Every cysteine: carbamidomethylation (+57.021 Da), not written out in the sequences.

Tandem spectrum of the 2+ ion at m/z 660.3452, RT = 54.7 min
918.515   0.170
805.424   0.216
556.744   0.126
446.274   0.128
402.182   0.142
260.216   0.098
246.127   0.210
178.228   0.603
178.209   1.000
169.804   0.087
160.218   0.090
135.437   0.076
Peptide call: CLQIMLDK[GG]GK
Est. probability: 80%
Other contenders: CLQIMLDKGK[GG] (10%)
Protein's organism: Homo sapiens
Ions assigned for the first candidate:
446.27 → y3
805.42 → y6
918.52 → y7
402.18 → b3
246.13 → a2

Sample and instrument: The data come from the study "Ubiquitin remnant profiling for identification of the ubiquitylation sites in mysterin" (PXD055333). Species of origin: Homo sapiens. The sample: strain: HEK293T; material: cells; extract: K-ε-GG ubiquitin remnant peptide enrichment. The peptides result from digestion with trypsin. Measured on Orbitrap Fusion Lumos (HCD).